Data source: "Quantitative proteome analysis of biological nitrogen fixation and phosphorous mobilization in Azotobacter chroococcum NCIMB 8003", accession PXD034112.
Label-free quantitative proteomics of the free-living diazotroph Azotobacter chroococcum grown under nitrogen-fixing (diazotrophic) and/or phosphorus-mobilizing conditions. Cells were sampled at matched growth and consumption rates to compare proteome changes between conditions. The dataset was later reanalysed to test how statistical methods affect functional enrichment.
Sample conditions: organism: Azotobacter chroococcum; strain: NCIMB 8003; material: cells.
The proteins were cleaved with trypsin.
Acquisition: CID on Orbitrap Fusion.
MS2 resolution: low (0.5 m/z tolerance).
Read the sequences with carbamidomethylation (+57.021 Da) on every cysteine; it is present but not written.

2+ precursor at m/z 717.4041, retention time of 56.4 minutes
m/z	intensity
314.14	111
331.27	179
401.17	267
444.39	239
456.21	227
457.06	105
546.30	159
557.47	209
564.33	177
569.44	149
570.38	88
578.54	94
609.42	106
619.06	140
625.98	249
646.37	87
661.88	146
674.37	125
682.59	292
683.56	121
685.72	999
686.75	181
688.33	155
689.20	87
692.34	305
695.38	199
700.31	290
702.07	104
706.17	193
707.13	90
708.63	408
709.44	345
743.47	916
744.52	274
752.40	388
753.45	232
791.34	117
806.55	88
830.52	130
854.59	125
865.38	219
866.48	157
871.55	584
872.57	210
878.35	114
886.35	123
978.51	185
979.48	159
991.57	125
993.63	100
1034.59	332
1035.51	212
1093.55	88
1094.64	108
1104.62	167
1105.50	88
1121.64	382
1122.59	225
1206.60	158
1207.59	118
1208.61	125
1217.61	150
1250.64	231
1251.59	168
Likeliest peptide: KVIDLIGFM(ox)PER
Confidence in the match: 99%
Other possibilities: nothing close
Mods: oxidation on M9; Theoretical neutral mass: 1432.7748 Da; Error: +13.1 ppm; Share of listed intensity explained: 25%; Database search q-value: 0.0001; Precursor neutral mass: 1432.794 Da; Order not fixed by the main ion series: K1-V2, P10-R12
Ions assigned: 401.17 y3 | 456.21 b4 | 569.44 b5 | 682.59 b6 | 683.56 b6 13C | 695.38 y5 | 708.63 parent-H2O^2+ | 752.40 y6 | 753.45 y6 13C | 865.38 y7 | 866.48 y7 13C | 886.35 b8 | 978.51 y8 | 1093.55 y9 | 1206.60 y10 | 1207.59 y10 13C